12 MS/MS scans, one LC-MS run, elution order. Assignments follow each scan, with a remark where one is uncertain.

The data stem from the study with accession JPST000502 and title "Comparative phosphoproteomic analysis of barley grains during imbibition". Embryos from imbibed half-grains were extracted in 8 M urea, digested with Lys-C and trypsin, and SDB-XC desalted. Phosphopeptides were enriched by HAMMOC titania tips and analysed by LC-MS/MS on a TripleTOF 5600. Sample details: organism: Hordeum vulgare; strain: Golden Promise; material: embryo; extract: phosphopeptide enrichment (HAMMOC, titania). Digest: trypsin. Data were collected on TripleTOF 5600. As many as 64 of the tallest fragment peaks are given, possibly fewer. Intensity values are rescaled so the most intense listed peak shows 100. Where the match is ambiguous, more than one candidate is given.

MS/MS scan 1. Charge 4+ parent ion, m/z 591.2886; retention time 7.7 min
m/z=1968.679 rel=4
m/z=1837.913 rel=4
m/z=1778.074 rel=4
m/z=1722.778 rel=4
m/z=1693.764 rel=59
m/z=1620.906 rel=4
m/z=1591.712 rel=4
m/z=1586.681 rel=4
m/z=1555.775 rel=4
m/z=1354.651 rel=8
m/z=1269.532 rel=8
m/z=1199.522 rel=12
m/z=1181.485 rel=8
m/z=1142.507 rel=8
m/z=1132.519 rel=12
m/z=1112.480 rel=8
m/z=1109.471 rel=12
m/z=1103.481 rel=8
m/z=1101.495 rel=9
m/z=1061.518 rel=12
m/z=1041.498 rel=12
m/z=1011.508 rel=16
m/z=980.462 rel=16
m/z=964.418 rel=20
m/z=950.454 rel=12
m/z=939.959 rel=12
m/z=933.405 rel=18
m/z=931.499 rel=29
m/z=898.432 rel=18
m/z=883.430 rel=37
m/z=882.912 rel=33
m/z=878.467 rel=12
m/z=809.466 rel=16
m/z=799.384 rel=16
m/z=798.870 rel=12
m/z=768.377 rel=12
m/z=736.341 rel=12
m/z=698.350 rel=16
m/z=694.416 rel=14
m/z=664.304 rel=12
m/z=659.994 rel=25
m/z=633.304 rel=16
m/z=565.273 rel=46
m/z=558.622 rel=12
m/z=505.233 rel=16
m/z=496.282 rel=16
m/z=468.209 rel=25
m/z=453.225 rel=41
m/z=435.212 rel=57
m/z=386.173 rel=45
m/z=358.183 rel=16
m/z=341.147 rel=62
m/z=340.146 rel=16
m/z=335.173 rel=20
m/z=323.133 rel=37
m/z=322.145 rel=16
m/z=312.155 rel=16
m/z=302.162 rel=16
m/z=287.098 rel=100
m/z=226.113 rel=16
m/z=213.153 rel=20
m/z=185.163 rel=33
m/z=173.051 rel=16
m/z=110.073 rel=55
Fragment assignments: 633.304 y4, 898.432 y6, 1142.507 y8, 798.870 y12(2+), 1693.764 y13, 565.273 y13(3+), 882.912 y14(2+), 287.098 b3, 386.173 b4, 505.233 y7-H2O(2+), 980.462 y16-NH3(2+), 468.209 b5-NH3, 950.454 b10-NH3, 110.073 Imm-H
Match: DGNVVLAPSNPRDEHQHW(+15.99)FK
Posterior probability: 30%
Could also be: -

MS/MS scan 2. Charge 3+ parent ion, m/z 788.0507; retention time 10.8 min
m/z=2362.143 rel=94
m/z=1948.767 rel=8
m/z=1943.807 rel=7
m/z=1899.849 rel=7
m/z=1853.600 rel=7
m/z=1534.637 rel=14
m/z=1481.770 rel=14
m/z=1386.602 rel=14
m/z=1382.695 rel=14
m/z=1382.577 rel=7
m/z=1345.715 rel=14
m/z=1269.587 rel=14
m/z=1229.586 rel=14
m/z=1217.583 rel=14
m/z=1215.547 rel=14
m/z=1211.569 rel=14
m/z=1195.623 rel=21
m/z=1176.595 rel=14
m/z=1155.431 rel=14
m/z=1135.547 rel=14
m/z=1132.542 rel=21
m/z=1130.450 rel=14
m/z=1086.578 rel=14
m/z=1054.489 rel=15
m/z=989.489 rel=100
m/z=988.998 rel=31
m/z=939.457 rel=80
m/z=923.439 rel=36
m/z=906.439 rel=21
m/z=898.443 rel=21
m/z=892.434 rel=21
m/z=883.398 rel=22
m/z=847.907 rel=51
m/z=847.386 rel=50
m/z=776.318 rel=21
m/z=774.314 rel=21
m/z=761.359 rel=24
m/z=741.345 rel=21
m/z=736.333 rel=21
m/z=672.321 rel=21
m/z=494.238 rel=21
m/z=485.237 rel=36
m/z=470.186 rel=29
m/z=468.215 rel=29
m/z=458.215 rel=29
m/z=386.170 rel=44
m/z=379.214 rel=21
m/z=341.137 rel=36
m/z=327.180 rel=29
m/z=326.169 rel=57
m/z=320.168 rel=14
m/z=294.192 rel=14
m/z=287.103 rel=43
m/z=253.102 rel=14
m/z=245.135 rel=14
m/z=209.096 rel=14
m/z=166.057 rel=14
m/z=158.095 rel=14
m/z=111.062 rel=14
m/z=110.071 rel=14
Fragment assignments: 761.359 y5, 898.443 y6, 847.386 y13(2+), 939.457 y15(2+), 988.998 y16(2+), 287.103 b3, 386.170 b4, 485.237 b5, 468.215 b5-NH3, 2362.143 p, 110.071 Imm-H
Match: DGNVVLAPSNPRDEHQHW(+15.99)FK
Posterior probability: 30%
Could also be: -

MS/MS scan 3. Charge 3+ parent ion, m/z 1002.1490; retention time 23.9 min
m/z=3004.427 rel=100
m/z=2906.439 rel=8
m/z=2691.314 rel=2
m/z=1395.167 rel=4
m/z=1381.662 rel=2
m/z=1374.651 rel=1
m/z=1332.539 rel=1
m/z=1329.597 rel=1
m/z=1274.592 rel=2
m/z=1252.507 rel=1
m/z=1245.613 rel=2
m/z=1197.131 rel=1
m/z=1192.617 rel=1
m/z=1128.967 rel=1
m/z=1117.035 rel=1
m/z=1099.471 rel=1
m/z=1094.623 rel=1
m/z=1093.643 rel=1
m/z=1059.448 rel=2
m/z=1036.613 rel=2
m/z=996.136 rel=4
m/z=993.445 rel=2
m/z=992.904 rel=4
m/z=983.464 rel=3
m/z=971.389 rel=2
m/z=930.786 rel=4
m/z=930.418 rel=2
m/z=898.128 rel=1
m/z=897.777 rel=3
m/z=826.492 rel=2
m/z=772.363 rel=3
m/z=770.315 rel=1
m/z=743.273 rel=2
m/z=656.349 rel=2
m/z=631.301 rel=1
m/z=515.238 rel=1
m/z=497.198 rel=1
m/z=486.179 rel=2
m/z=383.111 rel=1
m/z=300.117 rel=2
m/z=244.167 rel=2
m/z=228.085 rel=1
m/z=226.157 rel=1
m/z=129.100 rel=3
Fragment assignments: 244.167 y2, 826.492 y9, 1036.613 y11, 1093.643 y12, 1374.651 y15, 1245.613 y27(2+), 1395.167 y30(2+), 515.238 b5, 1274.592 b13, 772.363 b16(2+), 226.157 y2-H2O, 2691.314 y30-H3PO4, 971.389 b10-NH3, 996.136 p-H2O(3+), 3004.427 p
Match: SKPSDGETGESAKPTASGGS(+79.97)GPLGLGGGLQPK
Posterior probability: 60%
Could also be: SKPSDGEAGESTKPTAS(+79.97)GGSGPLGLGGGLQPK [10%]; SKPSDGEAGESTKPTASGGS(+79.97)GPLGLGGGLQPK [10%]

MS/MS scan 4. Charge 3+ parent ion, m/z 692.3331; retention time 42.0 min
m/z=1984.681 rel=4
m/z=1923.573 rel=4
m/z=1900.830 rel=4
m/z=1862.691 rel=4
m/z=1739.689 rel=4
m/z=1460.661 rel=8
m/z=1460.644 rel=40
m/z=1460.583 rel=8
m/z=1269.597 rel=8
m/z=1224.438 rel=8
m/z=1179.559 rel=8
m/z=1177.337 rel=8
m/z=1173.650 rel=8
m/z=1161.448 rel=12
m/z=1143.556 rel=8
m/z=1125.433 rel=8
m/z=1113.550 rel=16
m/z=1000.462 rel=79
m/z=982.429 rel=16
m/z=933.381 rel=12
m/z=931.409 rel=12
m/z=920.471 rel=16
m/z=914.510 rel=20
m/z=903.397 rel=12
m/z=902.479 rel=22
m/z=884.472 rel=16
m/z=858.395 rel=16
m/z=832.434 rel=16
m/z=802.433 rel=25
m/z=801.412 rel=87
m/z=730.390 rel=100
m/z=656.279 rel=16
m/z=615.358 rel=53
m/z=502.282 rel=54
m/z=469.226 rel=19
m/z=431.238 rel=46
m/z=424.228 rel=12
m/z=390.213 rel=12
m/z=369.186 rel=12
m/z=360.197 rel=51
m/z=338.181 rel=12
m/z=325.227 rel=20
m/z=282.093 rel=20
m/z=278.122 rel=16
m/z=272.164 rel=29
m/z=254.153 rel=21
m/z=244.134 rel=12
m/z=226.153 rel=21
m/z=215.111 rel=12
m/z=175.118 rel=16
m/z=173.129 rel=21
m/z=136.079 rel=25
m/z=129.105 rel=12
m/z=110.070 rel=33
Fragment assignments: 175.118 y1, 360.197 y3, 431.238 y4, 502.282 y5, 615.358 y6, 730.390 y7, 801.412 y8, 914.510 y9, 226.153 b2, 325.227 b3, 1460.644 b14, 858.395 b17(2+), 254.153 internal SLA-H2O, 272.164 internal SLA
Match: PKVPS(+79.97)TDPDGSLADLAAGQR
Posterior probability: 55%
Could also be: PKVPST(+79.97)DPDGSLADLAAGQR [35%]; PKVPSTDPDGS(+79.97)LADLAAGQR [10%]
Localization is not certain.

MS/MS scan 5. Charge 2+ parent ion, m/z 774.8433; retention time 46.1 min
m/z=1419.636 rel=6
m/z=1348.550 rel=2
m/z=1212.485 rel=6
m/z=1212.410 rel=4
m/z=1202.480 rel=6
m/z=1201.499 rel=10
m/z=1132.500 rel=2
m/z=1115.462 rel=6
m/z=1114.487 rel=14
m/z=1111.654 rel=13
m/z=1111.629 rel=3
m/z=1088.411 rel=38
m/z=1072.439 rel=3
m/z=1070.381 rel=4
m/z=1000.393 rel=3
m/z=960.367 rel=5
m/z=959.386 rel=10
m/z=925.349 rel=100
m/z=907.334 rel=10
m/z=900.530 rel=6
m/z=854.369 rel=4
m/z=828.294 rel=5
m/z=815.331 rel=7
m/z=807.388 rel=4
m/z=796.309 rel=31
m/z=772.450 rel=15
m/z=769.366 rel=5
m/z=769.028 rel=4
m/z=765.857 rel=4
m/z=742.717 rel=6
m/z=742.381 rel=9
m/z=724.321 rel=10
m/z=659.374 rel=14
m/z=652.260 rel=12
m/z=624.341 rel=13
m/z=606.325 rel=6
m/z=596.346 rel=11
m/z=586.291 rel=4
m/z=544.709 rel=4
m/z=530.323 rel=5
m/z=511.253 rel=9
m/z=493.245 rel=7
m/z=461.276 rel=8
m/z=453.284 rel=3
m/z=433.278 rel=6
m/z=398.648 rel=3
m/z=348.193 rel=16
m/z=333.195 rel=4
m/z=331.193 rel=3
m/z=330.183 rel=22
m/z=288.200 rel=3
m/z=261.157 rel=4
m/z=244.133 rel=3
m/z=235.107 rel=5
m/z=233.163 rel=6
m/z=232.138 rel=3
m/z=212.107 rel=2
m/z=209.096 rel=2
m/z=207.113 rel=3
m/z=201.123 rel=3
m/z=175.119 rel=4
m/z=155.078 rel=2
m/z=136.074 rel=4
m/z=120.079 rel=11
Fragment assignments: 175.119 y1, 232.138 y2, 828.294 y5, 925.349 y6, 1088.411 y7, 544.709 y7(2+), 1201.499 y8, 1348.550 y9, 201.123 b2, 348.193 b3, 461.276 b4, 624.341 b5, 907.334 y6-H2O, 330.183 b3-H2O, 606.325 b5-H2O, 433.278 a4, 596.346 a5, 207.113 internal SF-CO, 233.163 internal FL-CO, 235.107 internal SF, 261.157 internal FL, 511.253 internal SFLY, 120.079 Imm-F, 136.074 Imm-Y
Match: LSFLYPSC(+305.07)TGR
Posterior probability: 85%
Could also be: -
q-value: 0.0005

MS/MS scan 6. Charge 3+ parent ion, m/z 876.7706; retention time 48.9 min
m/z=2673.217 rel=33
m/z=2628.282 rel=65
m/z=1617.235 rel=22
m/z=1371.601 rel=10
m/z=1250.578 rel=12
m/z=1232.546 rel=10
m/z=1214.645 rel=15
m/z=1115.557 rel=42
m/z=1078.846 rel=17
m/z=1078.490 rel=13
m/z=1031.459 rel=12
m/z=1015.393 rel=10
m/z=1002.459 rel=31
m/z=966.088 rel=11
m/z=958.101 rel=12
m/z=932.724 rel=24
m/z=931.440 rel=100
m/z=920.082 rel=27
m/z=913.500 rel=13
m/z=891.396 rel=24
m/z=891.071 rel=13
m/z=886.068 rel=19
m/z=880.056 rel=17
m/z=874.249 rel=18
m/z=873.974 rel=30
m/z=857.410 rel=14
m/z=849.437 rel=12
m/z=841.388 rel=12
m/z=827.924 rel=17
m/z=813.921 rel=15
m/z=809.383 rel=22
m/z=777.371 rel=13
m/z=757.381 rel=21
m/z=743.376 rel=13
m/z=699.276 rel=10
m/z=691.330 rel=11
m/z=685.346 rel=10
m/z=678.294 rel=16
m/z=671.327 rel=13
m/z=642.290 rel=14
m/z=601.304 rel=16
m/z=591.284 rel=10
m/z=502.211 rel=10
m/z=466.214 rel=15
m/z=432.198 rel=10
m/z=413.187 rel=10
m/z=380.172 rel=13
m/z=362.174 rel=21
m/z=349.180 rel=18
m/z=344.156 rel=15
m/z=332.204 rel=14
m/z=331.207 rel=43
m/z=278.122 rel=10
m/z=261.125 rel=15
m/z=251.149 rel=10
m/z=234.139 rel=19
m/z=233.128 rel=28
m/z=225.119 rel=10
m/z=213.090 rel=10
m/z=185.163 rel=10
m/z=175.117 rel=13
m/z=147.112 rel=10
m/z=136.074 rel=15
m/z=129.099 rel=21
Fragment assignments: 147.112 y1, 678.294 y6, 777.371 y7, 931.440 y9, 466.214 y9(2+), 1002.459 y10, 1115.557 y11, 1214.645 y12, 757.381 b14(2+), 813.921 b15(2+), 849.437 b16(2+), 2628.282 p, 642.290 internal PGEC(+57.02)VV
Match: VATPANW(+3.99)KPGEC(+57.02)VVIAPGVSDEEAK
Posterior probability: 30%
Could also be: -

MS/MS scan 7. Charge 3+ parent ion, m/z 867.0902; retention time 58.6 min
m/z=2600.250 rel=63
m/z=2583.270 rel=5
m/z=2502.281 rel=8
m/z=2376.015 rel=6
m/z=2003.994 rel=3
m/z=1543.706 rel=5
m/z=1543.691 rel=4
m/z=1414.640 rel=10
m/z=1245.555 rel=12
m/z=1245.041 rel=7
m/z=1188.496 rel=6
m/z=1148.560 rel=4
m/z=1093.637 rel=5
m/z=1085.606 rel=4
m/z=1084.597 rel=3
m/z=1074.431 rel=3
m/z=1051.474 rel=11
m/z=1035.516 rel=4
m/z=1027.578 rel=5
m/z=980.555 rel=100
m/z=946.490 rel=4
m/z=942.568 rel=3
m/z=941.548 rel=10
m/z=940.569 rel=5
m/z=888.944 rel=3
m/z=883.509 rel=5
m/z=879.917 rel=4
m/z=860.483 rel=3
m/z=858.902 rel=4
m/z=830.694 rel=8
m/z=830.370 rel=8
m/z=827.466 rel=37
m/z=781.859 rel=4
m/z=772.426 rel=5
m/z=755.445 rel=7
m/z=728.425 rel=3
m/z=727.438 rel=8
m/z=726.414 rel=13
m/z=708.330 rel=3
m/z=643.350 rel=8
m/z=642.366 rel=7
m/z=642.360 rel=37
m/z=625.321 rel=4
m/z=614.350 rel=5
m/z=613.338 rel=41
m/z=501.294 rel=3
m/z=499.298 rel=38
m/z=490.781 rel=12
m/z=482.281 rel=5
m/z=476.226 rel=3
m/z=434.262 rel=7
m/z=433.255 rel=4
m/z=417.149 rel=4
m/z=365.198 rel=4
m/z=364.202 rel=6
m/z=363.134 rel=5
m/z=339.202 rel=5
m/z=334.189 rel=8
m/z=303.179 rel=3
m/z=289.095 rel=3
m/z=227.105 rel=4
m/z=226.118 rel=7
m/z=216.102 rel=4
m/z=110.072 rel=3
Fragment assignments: 303.179 y2, 499.298 y4, 613.338 y5, 726.414 y6, 827.466 y7, 940.569 y8, 1027.578 y9, 1084.597 y10, 334.189 b3, 433.255 b4, 772.426 b7, 946.490 b9, 830.370 b18(2+), 482.281 y4-NH3, 110.072 Imm-H
Match: PVHVPELSSGGSGSGS(+79.97)GSLTLNPVQR
Posterior probability: 40%
Could also be: PVHVPELSSGGSGS(+79.97)GSGSLTLNPVQR [30%]; PVHVPELSSGGS(+79.97)GSGSGSLTLNPVQR [20%]
Localization is not certain.

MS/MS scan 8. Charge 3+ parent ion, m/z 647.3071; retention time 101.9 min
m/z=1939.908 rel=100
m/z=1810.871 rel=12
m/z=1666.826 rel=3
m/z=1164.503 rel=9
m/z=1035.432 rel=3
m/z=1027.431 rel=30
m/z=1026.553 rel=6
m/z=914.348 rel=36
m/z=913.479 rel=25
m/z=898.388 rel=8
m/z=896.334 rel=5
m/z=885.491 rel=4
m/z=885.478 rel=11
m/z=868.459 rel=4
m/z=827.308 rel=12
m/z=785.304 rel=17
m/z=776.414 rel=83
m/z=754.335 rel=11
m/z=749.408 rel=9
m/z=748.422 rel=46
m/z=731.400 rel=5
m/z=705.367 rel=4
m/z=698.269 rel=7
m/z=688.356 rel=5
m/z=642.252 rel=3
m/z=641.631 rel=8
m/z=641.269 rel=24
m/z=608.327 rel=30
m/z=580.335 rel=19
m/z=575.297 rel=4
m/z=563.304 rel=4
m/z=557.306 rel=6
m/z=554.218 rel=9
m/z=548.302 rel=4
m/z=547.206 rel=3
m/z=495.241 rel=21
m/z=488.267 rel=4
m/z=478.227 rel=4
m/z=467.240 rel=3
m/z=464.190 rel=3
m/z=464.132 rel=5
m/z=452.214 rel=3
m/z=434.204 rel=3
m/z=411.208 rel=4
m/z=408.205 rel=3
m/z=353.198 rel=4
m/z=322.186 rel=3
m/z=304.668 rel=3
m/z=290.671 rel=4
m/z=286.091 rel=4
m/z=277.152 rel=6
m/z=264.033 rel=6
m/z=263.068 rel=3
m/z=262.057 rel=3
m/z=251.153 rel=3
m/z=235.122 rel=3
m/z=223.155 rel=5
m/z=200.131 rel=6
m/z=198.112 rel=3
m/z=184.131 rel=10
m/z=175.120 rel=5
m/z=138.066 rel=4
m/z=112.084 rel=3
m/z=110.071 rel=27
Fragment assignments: 175.120 y1, 322.186 y2, 827.308 y4, 914.348 y5, 1027.431 y6, 1164.503 y7, 495.241 b4, 608.327 b5, 304.668 b5(2+), 705.367 b6, 353.198 b6(2+), 776.414 b7, 913.479 b8, 1026.553 b9, 557.306 b10(2+), 896.334 y5-H2O, 688.356 b6-NH3, 548.302 b10-H2O(2+), 748.422 a7, 885.478 a8, 641.631 p-NH3(3+), 1939.908 p, 110.071 Imm-H
Match: RHSNIPAHISPC(+305.07)FR
Posterior probability: 85%
Could also be: -
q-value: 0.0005

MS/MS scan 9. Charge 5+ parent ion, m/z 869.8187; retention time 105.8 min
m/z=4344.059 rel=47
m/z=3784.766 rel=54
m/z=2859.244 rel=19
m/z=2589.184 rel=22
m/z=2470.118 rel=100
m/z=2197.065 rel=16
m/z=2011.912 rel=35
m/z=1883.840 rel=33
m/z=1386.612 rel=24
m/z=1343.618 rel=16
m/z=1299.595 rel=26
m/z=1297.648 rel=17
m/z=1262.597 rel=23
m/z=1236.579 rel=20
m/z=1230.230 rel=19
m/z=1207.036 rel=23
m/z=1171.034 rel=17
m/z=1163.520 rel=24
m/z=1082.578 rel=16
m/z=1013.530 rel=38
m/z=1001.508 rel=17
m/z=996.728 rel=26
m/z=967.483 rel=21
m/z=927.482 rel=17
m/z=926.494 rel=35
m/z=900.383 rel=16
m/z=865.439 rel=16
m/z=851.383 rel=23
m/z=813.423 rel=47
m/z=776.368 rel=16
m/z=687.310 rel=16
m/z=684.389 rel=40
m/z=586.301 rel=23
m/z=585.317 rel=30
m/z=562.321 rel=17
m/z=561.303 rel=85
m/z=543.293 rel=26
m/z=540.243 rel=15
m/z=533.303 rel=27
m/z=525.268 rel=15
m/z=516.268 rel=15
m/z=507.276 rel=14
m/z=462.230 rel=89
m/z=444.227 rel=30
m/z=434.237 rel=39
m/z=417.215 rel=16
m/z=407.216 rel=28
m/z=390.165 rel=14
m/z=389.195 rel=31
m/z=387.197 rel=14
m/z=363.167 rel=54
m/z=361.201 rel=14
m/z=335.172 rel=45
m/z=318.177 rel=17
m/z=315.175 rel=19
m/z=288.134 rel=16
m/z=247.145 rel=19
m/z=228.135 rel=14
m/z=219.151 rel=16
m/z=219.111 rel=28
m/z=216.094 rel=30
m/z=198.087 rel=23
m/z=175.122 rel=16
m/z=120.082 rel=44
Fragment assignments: 175.122 y1, 1001.508 y8, 1883.840 y13, 2011.912 y14, 1163.520 y17(2+), 1207.036 y18(2+), 2470.118 y19, 1299.595 y20(2+), 1386.612 y22(2+), 2859.244 y23, 3784.766 y32, 216.094 b3, 363.167 b4, 462.230 b5, 561.303 b6, 198.087 b3-H2O, 444.227 b5-H2O, 543.293 b6-H2O, 865.439 b18-H2O(2+), 335.172 a4, 434.237 a5, 219.111 internal AF, 219.151 internal FV-CO, 228.135 internal NL, 247.145 internal FV, 389.195 internal PPGH, 390.165 internal SSSQ, 585.317 internal PPGHPV, 120.082 Imm-F
Match: GSAFVVPPGHPVVEISSSQGSSNLQVVC(+305.07)FEINAERNER
Posterior probability: 30%
Could also be: -

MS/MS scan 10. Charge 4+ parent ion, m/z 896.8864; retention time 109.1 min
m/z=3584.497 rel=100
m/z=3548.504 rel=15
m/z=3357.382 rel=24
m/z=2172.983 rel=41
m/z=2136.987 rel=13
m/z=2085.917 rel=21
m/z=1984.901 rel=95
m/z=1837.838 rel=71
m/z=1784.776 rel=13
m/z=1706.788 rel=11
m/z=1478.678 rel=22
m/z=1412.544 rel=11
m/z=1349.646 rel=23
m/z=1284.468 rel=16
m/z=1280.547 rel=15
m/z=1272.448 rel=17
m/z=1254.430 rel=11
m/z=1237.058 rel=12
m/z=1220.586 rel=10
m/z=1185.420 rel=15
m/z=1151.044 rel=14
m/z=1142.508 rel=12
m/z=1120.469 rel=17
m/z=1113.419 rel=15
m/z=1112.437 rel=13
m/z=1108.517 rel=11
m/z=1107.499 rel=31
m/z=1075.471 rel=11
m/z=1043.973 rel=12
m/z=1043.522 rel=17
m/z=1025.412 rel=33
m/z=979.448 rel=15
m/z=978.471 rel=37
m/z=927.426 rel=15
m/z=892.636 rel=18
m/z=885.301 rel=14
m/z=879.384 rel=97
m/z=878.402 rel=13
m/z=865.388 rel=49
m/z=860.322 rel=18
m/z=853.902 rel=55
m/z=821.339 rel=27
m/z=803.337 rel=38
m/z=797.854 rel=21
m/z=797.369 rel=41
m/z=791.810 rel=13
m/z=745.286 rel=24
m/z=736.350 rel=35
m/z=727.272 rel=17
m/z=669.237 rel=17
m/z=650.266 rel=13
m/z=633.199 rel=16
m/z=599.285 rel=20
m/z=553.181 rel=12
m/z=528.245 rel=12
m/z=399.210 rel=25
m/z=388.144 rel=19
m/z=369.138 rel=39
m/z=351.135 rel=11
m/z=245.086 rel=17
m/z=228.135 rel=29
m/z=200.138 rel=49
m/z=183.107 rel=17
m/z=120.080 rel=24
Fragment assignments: 399.210 y3, 528.245 y4, 599.285 y5, 736.350 y6, 865.388 y7, 978.471 y8, 1107.499 y9, 1220.586 y10, 1349.646 y11, 1478.678 y12, 797.369 y13(2+), 1706.788 y14, 853.902 y14(2+), 1837.838 y15, 1984.901 y16, 2085.917 y17, 2172.983 y18, 1151.044 y19(2+), 1237.058 y21(2+), 1280.547 y22(2+), 3357.382 y29, 228.135 b2, 1025.412 b9, 1112.437 b10, 1284.468 b12, 1412.544 b13, 1142.508 y19-NH3(2+), 860.322 b8-H2O, 927.426 b9-H3PO4, 200.138 a2, 892.636 p-NH3(4+), 3584.497 p, 388.144 internal SGDQ, 120.080 Imm-F
Match: NLPSDS(+79.97)PSFSGDQSTFMLDEELELEHAEHSR
Posterior probability: 70%
Could also be: NLPS(+79.97)DSPSFSGDQSTFMLDEELELEHAEHSR [15%]; NLPSDSPS(+79.97)FSGDQSTFMLDEELELEHAEHSR [5%]; DLPSNSPS(+79.97)FSGDQSTFMLDEELELEHAEHSR [5%]

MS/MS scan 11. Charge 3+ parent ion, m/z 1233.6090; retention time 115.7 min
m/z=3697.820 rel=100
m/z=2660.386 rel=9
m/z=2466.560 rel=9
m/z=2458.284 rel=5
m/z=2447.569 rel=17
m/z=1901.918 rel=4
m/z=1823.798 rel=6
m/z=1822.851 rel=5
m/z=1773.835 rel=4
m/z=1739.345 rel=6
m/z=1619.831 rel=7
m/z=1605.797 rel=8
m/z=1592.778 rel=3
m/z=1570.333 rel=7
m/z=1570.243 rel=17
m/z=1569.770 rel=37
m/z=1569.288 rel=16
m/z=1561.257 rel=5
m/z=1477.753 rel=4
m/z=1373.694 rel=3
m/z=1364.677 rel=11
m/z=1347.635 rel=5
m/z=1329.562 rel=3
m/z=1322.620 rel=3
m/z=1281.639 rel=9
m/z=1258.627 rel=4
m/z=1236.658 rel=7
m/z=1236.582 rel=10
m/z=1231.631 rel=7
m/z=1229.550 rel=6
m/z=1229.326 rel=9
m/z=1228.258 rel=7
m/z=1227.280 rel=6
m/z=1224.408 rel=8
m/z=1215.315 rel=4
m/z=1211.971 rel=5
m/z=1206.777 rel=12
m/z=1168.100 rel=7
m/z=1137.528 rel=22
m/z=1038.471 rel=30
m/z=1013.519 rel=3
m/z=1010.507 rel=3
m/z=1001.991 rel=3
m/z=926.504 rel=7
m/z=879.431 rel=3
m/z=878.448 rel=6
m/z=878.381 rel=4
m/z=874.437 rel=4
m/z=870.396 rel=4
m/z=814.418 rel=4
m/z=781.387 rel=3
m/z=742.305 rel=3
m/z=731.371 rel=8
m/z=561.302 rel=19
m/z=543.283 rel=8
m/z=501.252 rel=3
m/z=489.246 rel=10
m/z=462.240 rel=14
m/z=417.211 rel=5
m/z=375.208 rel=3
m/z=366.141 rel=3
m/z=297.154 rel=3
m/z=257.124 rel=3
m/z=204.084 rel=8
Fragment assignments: 489.246 y4, 731.371 y6, 878.448 y7, 1038.471 y8, 1137.528 y9, 1236.582 y10, 1364.677 y11, 1477.753 y12, 1592.778 y13, 1569.770 y29(2+), 462.240 b5, 561.302 b6, 874.437 b18(2+), 1010.507 b21(2+), 1168.100 b24(2+), 1281.639 b26(2+), 1605.797 b31(2+), 1347.635 y11-NH3, 1561.257 y29-NH3(2+), 543.283 b6-H2O, 1001.991 b21-NH3(2+)
Match: GSAFVVPPGHPVVEISSSQGSSN(+0.98)LQVVC(+57.02)FEINAER
Posterior probability: 85%
Could also be: -

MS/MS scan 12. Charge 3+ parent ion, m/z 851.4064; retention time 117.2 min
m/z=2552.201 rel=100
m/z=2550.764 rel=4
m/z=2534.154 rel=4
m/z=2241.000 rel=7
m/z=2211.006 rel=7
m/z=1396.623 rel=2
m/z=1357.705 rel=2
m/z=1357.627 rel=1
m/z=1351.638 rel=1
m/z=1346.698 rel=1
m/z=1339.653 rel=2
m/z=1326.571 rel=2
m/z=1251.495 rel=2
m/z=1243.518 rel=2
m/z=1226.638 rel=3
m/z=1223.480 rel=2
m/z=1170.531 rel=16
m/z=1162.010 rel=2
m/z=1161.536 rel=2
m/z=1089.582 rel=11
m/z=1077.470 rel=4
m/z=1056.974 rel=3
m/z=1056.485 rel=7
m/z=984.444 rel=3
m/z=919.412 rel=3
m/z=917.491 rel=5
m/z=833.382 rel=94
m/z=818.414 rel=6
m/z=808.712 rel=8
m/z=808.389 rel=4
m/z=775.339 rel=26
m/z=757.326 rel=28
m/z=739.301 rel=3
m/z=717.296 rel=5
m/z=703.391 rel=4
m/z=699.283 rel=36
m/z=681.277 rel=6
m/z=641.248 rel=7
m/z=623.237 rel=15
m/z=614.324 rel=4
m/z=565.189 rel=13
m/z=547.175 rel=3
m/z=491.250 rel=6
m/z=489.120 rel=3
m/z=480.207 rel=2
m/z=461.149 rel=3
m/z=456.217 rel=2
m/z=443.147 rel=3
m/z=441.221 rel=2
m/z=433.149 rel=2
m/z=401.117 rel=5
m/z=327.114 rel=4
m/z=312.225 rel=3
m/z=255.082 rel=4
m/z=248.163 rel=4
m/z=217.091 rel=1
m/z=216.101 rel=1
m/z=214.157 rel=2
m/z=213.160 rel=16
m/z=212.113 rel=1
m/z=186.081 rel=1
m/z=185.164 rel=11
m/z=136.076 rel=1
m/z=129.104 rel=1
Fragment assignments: 248.163 y2, 491.250 y4, 703.391 y6, 818.414 y7, 917.491 y8, 1089.582 y10, 1226.638 y11, 1357.705 y12, 1077.470 y17(2+), 2241.000 y18, 1170.531 y19(2+), 213.160 b2, 312.225 b3, 1326.571 b10, 129.104 y1-H2O, 1339.653 y12-H2O, 1161.536 y19-H2O(2+), 1162.010 y19-NH3(2+), 185.164 a2, 2552.201 p
Match: LVVSTSC(+305.07)SLMHTAVDLVNETK
Posterior probability: 80%
Could also be: -